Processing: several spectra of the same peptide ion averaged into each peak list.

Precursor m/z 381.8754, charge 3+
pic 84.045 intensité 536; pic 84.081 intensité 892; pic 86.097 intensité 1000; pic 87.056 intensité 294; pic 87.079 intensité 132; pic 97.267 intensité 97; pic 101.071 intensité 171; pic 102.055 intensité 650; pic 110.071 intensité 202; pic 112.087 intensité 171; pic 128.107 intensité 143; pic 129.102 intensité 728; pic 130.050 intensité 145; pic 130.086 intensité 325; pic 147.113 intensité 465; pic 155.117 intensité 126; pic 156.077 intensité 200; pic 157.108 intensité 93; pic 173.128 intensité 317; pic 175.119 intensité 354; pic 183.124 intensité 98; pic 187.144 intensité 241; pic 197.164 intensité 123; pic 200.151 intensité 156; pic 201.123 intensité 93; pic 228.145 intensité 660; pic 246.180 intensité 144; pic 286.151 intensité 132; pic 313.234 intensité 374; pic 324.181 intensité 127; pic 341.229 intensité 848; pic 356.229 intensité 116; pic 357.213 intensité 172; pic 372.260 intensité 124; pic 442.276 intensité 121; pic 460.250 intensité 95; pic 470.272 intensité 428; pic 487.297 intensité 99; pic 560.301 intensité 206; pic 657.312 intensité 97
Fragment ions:
| m/z | ion |
|---|---|
| 147.113 | y1 |
| 246.180 | y2 |
| 560.301 | y5 |
| 228.145 | b2 |
| 341.229 | b3 |
| 470.272 | b4 |
| 129.102 | y1-H2O |
| 130.086 | y1-NH3 |
| 356.229 | y3-H2O |
| 357.213 | y3-NH3 |
| 657.312 | y6-NH3 |
| 200.151 | a2 |
| 313.234 | a3 |
| 442.276 | a4 |
| 84.045 | Imm-E-H2O |
| 84.081 | Imm-K-NH3 |
| 86.097 | Imm-L/I |
| 87.056 | Imm-N |
| 101.071 | Imm-Q |
| 102.055 | Imm-E |
| 112.087 | Imm-R-NH3 |
Proposed peptide: RALENGEQVK
Posterior probability: 99%
Modified residues: none
Explained intensity: 74%
Bonds covered: 6 of 9
Source protein: Integration host factor subunit alpha (ihfA, P0A6X7)
Species: Escherichia coli

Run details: The sample analysed here came from Escherichia coli. Peptides were fragmented with HCD.